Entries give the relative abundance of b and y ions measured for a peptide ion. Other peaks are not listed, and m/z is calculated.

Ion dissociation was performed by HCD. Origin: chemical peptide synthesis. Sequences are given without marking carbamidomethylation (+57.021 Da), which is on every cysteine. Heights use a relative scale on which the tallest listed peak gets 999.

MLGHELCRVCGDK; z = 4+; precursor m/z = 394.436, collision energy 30
147.113 (rel. int. 671) [y1]
245.132 (rel. int. 27) [b2]
262.140 (rel. int. 78) [y2]
319.161 (rel. int. 163) [y3]
366.185 (rel. int. 23) [b9+++]
367.684 (rel. int. 48) [y6++]
425.197 (rel. int. 940) [y10+++]
444.205 (rel. int. 914) [y11+++]
447.700 (rel. int. 270) [y7++]
479.192 (rel. int. 225) [y4]
481.899 (rel. int. 330) [y12+++]
504.242 (rel. int. 495) [y8++]
568.763 (rel. int. 999) [y9++]
578.260 (rel. int. 95) [y5]
628.788 (rel. int. 37) [b10++]
637.292 (rel. int. 170) [y10++]
657.299 (rel. int. 43) [b11++]
665.803 (rel. int. 518) [y11++]
894.392 (rel. int. 131) [y7]
1007.476 (rel. int. 104) [y8]
1136.519 (rel. int. 45) [y9]

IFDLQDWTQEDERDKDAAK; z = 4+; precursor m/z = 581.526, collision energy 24
147.113 (rel. int. 70) [y1]
261.160 (rel. int. 310) [b2]
289.187 (rel. int. 51) [y3]
376.187 (rel. int. 224) [b3]
466.743 (rel. int. 96) [y8++]
469.223 (rel. int. 93) [y12+++]
588.778 (rel. int. 162) [y10++]
612.278 (rel. int. 191) [y15+++]
649.973 (rel. int. 93) [y16+++]
652.807 (rel. int. 514) [y11++]
688.315 (rel. int. 905) [y17+++]
703.331 (rel. int. 999) [y12++]
732.356 (rel. int. 239) [b6]
737.338 (rel. int. 779) [y18+++]
796.371 (rel. int. 444) [y13++]
853.884 (rel. int. 703) [y14++]
917.914 (rel. int. 372) [y15++]
918.436 (rel. int. 222) [b7]

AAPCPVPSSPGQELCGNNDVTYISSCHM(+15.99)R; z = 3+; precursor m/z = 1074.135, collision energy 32
175.119 (rel. int. 214) [y1]
322.154 (rel. int. 175) [y2]
400.165 (rel. int. 169) [b4]
459.213 (rel. int. 182) [y3]
535.231 (rel. int. 156) [y8++]
596.286 (rel. int. 288) [b6]
706.276 (rel. int. 279) [y5]
793.308 (rel. int. 875) [y6]
906.392 (rel. int. 377) [y7]
1069.455 (rel. int. 202) [y8]
1170.503 (rel. int. 605) [y9]
1177.502 (rel. int. 567) [y20++]
1264.534 (rel. int. 172) [y22++]
1269.571 (rel. int. 236) [y10]
1313.060 (rel. int. 999) [y23++]
1411.121 (rel. int. 269) [y25++]
1669.706 (rel. int. 151) [y14]

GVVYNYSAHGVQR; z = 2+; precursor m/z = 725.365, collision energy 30
157.097 (rel. int. 977) [b2]
175.119 (rel. int. 699) [y1]
256.166 (rel. int. 496) [b3]
459.267 (rel. int. 249) [y4]
516.255 (rel. int. 378) [y9++]
596.326 (rel. int. 638) [y5]
597.786 (rel. int. 999) [y10++]
638.309 (rel. int. 263) [b12++]
647.320 (rel. int. 600) [y11++]
667.363 (rel. int. 567) [y6]
754.395 (rel. int. 623) [y7]
917.459 (rel. int. 857) [y8]
991.463 (rel. int. 304) [b9]
1031.502 (rel. int. 766) [y9]
1194.565 (rel. int. 851) [y10]

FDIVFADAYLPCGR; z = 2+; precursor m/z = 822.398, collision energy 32
175.119 (rel. int. 272) [y1]
263.103 (rel. int. 714) [b2]
376.187 (rel. int. 837) [b3]
475.255 (rel. int. 157) [b4]
489.224 (rel. int. 999) [y4]
602.308 (rel. int. 373) [y5]
765.371 (rel. int. 222) [y6]
836.408 (rel. int. 509) [y7]
951.435 (rel. int. 456) [y8]
1022.472 (rel. int. 377) [y9]
1169.541 (rel. int. 462) [y10]

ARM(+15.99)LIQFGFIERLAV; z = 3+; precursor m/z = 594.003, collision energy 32
118.086 (rel. int. 278) [y1]
188.094 (rel. int. 60) [b3++]
189.123 (rel. int. 180) [y2]
301.178 (rel. int. 87) [b5++]
350.721 (rel. int. 87) [y6++]
365.207 (rel. int. 157) [b6++]
375.181 (rel. int. 113) [b3]
458.309 (rel. int. 173) [y4]
467.252 (rel. int. 90) [b8++]
488.265 (rel. int. 469) [b4]
587.351 (rel. int. 869) [y5]
601.349 (rel. int. 449) [b5]
700.435 (rel. int. 999) [y6]
729.408 (rel. int. 659) [b6]
739.900 (rel. int. 163) [b12++]
796.443 (rel. int. 151) [b13++]
831.961 (rel. int. 272) [b14++]
847.504 (rel. int. 579) [y7]
904.525 (rel. int. 943) [y8]
933.497 (rel. int. 331) [b8]
1051.594 (rel. int. 668) [y9]
1080.566 (rel. int. 125) [b9]
1179.652 (rel. int. 78) [y10]

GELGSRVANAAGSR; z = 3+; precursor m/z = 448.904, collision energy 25
175.119 (rel. int. 11) [y1]
187.071 (rel. int. 203) [b2]
195.608 (rel. int. 7) [y4++]
231.127 (rel. int. 6) [y5++]
262.151 (rel. int. 3) [y2]
288.148 (rel. int. 4) [y6++]
300.155 (rel. int. 28) [b3]
300.659 (rel. int. 3) [b6++]
319.172 (rel. int. 89) [y3]
350.193 (rel. int. 2) [b7++]
357.177 (rel. int. 4) [b4]
385.711 (rel. int. 4) [b8++]
390.210 (rel. int. 94) [y4]
442.733 (rel. int. 6) [b9++]
451.252 (rel. int. 16) [y9++]
461.247 (rel. int. 46) [y5]
478.251 (rel. int. 9) [b10++]
494.768 (rel. int. 90) [y10++]
523.279 (rel. int. 944) [y11++]
575.290 (rel. int. 55) [y6]
579.821 (rel. int. 999) [y12++]
600.310 (rel. int. 9) [b6]
646.327 (rel. int. 16) [y7]
699.378 (rel. int. 8) [b7]
745.395 (rel. int. 8) [y8]
770.416 (rel. int. 16) [b8]
884.458 (rel. int. 12) [b9]
955.496 (rel. int. 5) [b10]